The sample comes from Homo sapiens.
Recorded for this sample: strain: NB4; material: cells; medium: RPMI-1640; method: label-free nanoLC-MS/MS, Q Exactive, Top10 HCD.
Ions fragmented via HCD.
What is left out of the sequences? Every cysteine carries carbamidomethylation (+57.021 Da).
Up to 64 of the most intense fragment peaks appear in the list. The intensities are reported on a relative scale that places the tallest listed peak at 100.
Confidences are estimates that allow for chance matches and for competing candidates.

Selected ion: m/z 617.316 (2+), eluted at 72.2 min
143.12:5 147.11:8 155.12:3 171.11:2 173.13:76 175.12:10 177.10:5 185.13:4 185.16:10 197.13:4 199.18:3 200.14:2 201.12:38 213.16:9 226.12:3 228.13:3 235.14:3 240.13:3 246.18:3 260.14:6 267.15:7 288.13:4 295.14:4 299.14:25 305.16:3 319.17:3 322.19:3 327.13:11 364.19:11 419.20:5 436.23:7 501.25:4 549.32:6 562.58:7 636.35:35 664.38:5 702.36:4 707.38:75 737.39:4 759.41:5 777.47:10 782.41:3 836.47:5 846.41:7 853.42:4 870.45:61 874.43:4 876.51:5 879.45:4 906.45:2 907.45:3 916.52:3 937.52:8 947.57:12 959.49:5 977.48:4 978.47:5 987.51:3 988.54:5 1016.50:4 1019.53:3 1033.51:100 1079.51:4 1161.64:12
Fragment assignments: y1 175.12, y2 322.19, y3 436.23, y4 549.32, y5 636.35, y6 707.38, y7 870.45, y8 1033.51, b2 201.12, b3 364.19, y2-NH3 305.16, y3-NH3 419.20, y7-NH3 853.42, a2 173.13, int(LN-CO) 200.14, int(LN) 228.13, int(YY-CO) 299.14, int(YY) 327.13
Rank 1: TVYYASLNFR
How sure: confident, 99%
Mods: none
Calculated mass: 1232.6190 Da
Matched intensity: 67%
Bonds covered: 8 of 9
Organism: Homo sapiens
Order taken from the database: T1-V2